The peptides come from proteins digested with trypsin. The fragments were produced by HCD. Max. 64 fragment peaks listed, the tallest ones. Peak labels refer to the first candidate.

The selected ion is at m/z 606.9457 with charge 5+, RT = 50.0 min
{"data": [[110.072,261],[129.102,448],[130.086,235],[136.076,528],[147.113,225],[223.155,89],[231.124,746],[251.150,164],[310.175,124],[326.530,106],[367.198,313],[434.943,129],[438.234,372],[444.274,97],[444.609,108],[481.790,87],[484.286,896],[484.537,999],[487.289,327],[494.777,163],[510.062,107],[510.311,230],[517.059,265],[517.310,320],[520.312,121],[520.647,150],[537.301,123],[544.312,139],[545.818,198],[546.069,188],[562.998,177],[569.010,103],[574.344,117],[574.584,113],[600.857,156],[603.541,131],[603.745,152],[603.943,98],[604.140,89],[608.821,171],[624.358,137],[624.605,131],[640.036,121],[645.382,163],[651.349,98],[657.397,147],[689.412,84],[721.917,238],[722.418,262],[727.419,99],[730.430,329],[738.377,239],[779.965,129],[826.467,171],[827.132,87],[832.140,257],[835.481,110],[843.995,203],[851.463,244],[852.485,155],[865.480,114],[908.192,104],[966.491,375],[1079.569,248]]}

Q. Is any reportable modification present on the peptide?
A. Negative.

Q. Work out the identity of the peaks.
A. [(147.113, "y1 +K"), (310.175, "y2 +Y"), (367.198, "y3 +G"), (438.234, "y4 +A"), (537.301, "y5 +V"), (651.349, "y6 +N"), (738.377, "y7 +S"), (851.463, "y8 +L"), (966.491, "y9 +D"), (1079.569, "y10 +L"), (608.821, "y11(2+) +H"), (444.274, "b10(3+)"), (730.430, "b11(2+) +E"), (487.289, "b11(3+)"), (779.965, "b12(2+) +V"), (520.312, "b12(3+)"), (843.995, "b13(2+) +Q"), (562.998, "b13(3+)"), (727.419, "b17(3+)"), (832.140, "b20(3+) +LSN"), (129.102, "y1-H2O"), (130.086, "y1-NH3"), (494.777, "b7-NH3(2+)"), (544.312, "b8-NH3(2+)"), (600.857, "b9-NH3(2+)"), (657.397, "b10-NH3(2+)"), (721.917, "b11-NH3(2+)"), (835.481, "b13-NH3(2+)"), (603.541, "precursor-NH3(5+)"), (223.155, "internal HL-CO"), (251.150, "internal HL"), (110.072, "imm. H"), (136.076, "imm. Y"), (444.609, "b10(3+) 13C"), (520.647, "b12(3+) 13C"), (603.745, "precursor-NH3(5+) 13C"), (603.943, "precursor-NH3(5+) 13C2"), (604.140, "precursor-NH3(5+) 13C3"), (722.418, "b11-NH3(2+) 13C")]

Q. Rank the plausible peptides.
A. RLRFFREVLLEVQKHLDLSNVAGYK, probability 99%

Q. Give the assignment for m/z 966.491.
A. Identity of m/z 966.491: y9 - the last 9 residues (DLSNVAGYK), charge 1+.

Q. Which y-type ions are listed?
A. y1, y2, y3, y4, y5, y6, y7, y8, y9, y10 and y11.